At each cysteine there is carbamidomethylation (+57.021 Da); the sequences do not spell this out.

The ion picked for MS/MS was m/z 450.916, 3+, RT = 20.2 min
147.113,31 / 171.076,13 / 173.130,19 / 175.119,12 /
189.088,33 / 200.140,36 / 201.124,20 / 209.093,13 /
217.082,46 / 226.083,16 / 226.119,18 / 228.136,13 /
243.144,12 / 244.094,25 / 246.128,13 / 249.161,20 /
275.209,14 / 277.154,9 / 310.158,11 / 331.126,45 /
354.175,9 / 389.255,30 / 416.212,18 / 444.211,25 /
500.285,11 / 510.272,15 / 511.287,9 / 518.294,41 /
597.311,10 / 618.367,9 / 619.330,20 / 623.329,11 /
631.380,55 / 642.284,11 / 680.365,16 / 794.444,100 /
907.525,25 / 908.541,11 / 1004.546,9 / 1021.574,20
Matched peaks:
147.113  y1 +K
275.209  y2 +K
389.255  y3 +N
518.294  y4 +E
631.380  y5 +I
794.444  y6 +Y
907.525  y7 +I
1021.574  y8 +N
511.287  y8++
619.330  y10++ +SE
201.124  b2 +IS
444.211  b4 +EN
500.285  y4-H2O
1004.546  y8-NH3
173.130  a2
416.212  a4
189.088  internal-SE-CO
200.140  internal-NI-CO
217.082  internal-SE
226.083  internal-EN-H2O
228.136  internal-NI
244.094  internal-EN
249.161  internal-IY-CO
277.154  internal-IY
331.126  internal-SEN
Leading candidate: ISENIYIENKK
Confidence: 99%
Mods: none | Formula: C60H99N15O20 | Bond coverage: 10 of 10 | Residues whose order the peaks leave open: none

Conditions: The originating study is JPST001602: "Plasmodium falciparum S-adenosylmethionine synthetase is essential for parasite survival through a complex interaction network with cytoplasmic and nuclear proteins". Sample details: organism: Plasmodium falciparum; strain: NF54; extract: streptavidin pull-down of biotinylated proteins; method: nanoLC-MS/MS Orbitrap Exploris 480 DDA positive mode. The protease here was trypsin. Note that fragmentation was by HCD.